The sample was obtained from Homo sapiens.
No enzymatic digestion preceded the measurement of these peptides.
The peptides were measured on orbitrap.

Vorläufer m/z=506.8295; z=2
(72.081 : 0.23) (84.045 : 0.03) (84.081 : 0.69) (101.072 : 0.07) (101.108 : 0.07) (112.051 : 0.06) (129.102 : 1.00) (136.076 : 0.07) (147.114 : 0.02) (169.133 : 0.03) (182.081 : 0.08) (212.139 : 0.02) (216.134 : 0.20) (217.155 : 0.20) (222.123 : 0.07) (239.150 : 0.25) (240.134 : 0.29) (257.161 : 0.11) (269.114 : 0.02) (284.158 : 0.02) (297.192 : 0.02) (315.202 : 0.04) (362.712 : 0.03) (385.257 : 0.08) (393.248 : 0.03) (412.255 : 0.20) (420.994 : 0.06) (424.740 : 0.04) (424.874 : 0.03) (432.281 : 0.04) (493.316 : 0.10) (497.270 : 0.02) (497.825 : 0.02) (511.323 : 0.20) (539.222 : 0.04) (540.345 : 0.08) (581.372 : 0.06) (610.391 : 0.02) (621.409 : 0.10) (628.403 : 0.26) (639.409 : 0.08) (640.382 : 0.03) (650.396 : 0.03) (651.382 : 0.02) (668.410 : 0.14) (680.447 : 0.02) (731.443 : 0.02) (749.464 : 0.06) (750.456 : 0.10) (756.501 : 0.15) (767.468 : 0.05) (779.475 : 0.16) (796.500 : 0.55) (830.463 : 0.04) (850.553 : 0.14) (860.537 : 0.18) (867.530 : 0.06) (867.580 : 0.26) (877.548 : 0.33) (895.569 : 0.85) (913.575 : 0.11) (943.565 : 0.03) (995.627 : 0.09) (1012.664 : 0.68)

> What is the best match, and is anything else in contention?
- KQKPVSKVV	99%

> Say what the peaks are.
72.081 is immonium V | 84.045 is immonium Q-NH3 | 84.081 is immonium K-NH3 | 101.072 is immonium Q | 101.108 is a1 | 216.134 is internal-SK | 217.155 is y2 | 239.150 is b2-H2O | 240.134 is b2-NH3 | 257.161 is b2 | 284.158 is internal-PVS | 297.192 is internal-VSK-H2O | 315.202 is internal-VSK | 385.257 is b3 | 412.255 is internal-KPVS | 432.281 is y4 | 497.825 is precursor-H2O^2 | 511.323 is internal-PVSKV | 581.372 is b5 | 610.391 is y6-H2O | 628.403 is y6 | 650.396 is b6-H2O | 651.382 is b6-NH3 | 668.410 is b6 | 756.501 is y7 | 779.475 is b7-NH3 | 796.500 is b7 | 867.530 is y8-NH3 | 867.580 is a8 | 877.548 is b8-H2O | 895.569 is b8